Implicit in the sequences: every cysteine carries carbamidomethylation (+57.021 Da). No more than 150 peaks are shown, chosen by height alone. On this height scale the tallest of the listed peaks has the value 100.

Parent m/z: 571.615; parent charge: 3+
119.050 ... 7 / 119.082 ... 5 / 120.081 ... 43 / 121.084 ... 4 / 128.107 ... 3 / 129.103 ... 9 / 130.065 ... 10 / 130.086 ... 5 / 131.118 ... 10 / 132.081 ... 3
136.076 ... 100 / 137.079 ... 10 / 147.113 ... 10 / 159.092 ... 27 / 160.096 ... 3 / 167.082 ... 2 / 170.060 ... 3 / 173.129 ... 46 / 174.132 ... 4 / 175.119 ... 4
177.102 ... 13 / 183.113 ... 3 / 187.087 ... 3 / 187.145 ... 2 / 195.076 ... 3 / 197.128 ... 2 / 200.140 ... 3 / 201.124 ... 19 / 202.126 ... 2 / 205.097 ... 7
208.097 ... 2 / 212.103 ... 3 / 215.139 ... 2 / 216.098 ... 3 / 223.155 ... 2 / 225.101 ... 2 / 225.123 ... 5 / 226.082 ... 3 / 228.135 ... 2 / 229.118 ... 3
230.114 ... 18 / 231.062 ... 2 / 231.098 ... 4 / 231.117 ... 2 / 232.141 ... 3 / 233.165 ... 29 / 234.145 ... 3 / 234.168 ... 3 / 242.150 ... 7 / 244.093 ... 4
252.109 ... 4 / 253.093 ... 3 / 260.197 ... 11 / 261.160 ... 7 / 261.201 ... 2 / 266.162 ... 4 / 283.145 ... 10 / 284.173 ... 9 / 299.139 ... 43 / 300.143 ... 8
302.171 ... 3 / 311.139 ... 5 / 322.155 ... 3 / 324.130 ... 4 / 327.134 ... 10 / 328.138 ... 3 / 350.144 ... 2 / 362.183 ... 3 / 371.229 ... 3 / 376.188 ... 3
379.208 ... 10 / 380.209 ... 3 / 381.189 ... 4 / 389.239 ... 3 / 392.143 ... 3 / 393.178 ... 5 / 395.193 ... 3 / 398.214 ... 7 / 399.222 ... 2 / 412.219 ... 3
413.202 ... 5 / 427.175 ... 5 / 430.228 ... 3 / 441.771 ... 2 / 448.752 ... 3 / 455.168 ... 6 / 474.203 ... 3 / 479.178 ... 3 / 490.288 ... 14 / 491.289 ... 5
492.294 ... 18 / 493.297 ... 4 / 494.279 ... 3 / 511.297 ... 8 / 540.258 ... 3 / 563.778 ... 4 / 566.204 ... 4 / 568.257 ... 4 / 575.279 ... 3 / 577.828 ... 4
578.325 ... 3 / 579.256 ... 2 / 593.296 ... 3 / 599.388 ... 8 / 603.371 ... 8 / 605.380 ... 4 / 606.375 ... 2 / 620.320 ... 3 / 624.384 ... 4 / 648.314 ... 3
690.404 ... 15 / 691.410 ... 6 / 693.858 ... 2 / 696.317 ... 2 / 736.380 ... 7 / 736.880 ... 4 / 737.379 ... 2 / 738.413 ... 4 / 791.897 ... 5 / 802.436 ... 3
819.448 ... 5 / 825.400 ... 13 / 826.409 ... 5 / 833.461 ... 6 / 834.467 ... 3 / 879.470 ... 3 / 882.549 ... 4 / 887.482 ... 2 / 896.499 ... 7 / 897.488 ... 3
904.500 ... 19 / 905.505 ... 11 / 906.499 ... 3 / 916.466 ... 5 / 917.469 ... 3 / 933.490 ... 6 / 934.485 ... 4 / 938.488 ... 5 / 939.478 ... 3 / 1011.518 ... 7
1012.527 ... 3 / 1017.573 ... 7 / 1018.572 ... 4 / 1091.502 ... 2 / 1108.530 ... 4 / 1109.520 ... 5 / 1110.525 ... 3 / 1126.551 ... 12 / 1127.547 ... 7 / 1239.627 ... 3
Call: YYFLDDGTNLLNHK
Reliability: 0.99
PTMs: none; Molecular formula: C79H113N19O24; Backbone bonds with an ion: 10 of 13; Residues the ladder does not order: G7-N9
Peak annotations:
147.11 y1
284.17 y2
398.21 y3
511.30 y4
624.38 y5
896.50 y8
448.75 y8++
1011.52 y9
1126.55 y10
563.78 y10++
1239.63 y11
620.32 y11++
693.86 y12++
327.13 b2
474.20 b3
129.10 y1-H2O
130.09 y1-NH3
266.16 y2-H2O
381.19 y3-NH3
494.28 y4-NH3
879.47 y8-NH3
1108.53 y10-H2O
1109.52 y10-NH3
299.14 a2
376.19 int. FLD
120.08 immonium F
136.08 immonium Y
121.08 immonium F M+1
137.08 immonium Y M+1
300.14 a2 M+1
328.14 b2 M+1
1012.53 y9 M+1
1110.53 y10-NH3 M+1
1127.55 y10 M+1
Probably mixed in: LQMADHIANNILFGR [z=3] - y1 175.12, y2 232.14, b2 242.15, y3 379.21, y4 492.29, y5 605.38, b6 696.32, y7 833.46, y8 904.50

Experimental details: Protease: trypsin. These are HCD spectra.